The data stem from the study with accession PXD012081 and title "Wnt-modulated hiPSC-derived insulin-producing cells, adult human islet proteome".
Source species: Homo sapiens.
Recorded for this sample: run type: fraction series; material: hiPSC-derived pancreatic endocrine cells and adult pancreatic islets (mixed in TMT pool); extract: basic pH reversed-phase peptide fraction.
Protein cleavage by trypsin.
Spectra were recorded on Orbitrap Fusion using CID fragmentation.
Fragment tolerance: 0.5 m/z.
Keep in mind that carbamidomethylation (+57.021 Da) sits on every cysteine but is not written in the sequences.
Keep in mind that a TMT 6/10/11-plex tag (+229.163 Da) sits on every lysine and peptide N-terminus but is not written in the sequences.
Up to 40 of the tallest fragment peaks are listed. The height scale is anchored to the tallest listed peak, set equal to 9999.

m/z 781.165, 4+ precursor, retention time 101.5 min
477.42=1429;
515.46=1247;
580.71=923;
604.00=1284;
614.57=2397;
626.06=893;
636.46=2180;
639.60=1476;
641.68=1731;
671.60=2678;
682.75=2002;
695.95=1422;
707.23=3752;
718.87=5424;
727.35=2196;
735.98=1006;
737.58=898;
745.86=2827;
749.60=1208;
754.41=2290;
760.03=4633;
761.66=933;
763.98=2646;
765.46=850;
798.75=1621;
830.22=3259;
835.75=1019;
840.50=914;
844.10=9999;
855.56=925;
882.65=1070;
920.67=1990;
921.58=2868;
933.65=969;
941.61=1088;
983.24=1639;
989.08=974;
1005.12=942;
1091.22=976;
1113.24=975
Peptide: ALKEELQAAGGCPGPAGDTLLHCAAR (high)
Molecular formula: C127[13C]8H223N37[15N]2O41S2
Calculated mass: 3120.6214 Da
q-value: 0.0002
Organism: Homo sapiens
Order taken from the database: A1-E5, L6-A8, P13-G14, P15-A16, G17-D18, C23-R26
Fragment ions: 844.10 b12(2+) | 707.23 b9(2+) | 671.60 b8(2+) | 763.98 b11(2+) | 614.57 y5 | 727.35 y6 | 641.68 y12(2+) | 798.75 y15(2+) | 477.42 y4 | 515.46 b5(2+) | 941.61 y8 | 1091.22 b18(2+) | 1005.12 b16(2+) | 855.56 y17(2+) | 840.50 y7